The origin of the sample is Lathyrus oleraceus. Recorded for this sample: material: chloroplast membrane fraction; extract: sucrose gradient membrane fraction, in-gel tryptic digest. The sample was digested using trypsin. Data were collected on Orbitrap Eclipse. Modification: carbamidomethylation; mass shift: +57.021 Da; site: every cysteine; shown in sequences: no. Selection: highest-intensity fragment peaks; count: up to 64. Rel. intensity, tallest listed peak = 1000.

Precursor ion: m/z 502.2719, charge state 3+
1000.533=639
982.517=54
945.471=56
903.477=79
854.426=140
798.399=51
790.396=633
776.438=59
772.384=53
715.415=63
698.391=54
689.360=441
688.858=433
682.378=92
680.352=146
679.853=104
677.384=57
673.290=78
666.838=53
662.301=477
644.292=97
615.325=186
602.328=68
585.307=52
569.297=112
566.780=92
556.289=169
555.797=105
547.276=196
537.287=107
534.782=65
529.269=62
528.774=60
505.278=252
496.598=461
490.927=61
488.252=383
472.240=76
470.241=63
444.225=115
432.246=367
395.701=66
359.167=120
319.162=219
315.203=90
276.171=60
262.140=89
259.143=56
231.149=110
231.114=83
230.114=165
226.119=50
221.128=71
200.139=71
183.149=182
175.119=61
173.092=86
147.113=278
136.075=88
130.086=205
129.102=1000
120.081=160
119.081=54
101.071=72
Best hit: KFTQPIKDDIGDK, almost certain, 99%
Modifications: none | Precursor error: +0.4 ppm | Explained intensity: 81% | Backbone bonds with an ion: 11 of 12 | Source protein: Uncharacterized protein (KIW84_065278, A0A9D5A9F7) | Residues: 251-263 | Protein's organism: Pisum sativum
Annotated peaks: 101.071 is immonium Q, 120.081 is immonium F, 129.102 is y1-H2O, 130.086 is y1-NH3, 147.113 is y1, 226.119 is internal QP, 230.114 is internal TQ, 259.143 is b2-NH3, 262.140 is y2, 276.171 is b2, 319.162 is y3, 395.701 is y7++, 432.246 is y4, 472.240 is internal IKDD, 488.252 is b4-NH3, 496.598 is precursor-NH3+++, 505.278 is b4, 528.774 is b9-NH3++, 537.287 is b9++, 547.276 is y5, 555.797 is y10-H2O++, 556.289 is y10-NH3++, 569.297 is internal PIKDD, 585.307 is b5-NH3, 602.328 is b5, 615.325 is y11++, 644.292 is y6-H2O, 662.301 is y6, 679.853 is b12++, 680.352 is b12++ isotope, 682.378 is internal PIKDDI, 688.858 is y12++, 689.360 is y12++ isotope, 698.391 is b6-NH3, 715.415 is b6, 772.384 is y7-H2O, 790.396 is y7, 903.477 is y8, 982.517 is y9-H2O, 1000.533 is y9